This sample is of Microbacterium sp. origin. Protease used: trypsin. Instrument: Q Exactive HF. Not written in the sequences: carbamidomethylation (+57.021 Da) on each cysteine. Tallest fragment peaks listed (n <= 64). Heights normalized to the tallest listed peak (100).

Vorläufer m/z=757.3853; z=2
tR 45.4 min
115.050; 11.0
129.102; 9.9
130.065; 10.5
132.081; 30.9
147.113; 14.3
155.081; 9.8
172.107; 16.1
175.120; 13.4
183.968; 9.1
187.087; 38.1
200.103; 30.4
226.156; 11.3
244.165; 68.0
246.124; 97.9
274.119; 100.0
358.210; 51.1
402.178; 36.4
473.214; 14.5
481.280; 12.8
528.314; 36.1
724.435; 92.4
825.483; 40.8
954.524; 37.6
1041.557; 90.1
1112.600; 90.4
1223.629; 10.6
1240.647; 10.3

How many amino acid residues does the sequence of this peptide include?
A total of 14 residues.

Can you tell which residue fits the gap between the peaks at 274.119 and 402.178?
They sit 128.059 apart, and that matches glutamine (Q) (residue mass 128.059).

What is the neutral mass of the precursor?
Using (m/z − 1.00728) × 2, the mass is 1512.756 Da.

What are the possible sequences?
1. SWQASETPVGINPK (0.99)

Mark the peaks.
147.113	y1 +K
244.165	y2 +P
358.210	y3 +N
528.314	y5 +GI
724.435	y7 +PV
825.483	y8 +T
954.524	y9 +E
1041.557	y10 +S
1112.600	y11 +A
1240.647	y12 +Q
274.119	b2 +SW
402.178	b3 +Q
473.214	b4 +A
129.102	y1-H2O
226.156	y2-H2O
1223.629	y12-NH3
246.124	a2
172.107	int. QA-CO
200.103	int. QA
481.280	int. PVGIN

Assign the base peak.
Identity of m/z 274.119: b2 - the first 2 residues (SW), charge 1+.

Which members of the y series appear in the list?
y1, y2, y3, y5, y7, y8, y9, y10, y11 and y12.

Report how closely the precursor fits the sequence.
The deviation from the calculated m/z of 757.3859 is -0.8 ppm.